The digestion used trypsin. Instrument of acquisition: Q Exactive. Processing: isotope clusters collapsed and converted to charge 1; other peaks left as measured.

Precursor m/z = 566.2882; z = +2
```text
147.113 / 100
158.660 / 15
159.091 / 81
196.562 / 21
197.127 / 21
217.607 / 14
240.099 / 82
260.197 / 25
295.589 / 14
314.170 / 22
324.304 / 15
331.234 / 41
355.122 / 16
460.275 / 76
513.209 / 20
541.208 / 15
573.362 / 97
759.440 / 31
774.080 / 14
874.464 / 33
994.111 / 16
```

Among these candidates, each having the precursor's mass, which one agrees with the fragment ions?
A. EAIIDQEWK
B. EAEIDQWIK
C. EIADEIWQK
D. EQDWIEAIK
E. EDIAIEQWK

Option D: EQDWIEAIK.

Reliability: 99%
Explained peaks: 147.113 -> y1; 573.362 -> y5; 240.099 -> b2-18; 159.091 -> Imm-W; 460.275 -> y4; 331.234 -> y3; 874.464 -> y7; 759.440 -> y6; 260.197 -> y2; 314.170 -> int IEA; 355.122 -> b3-18; 541.208 -> b4-18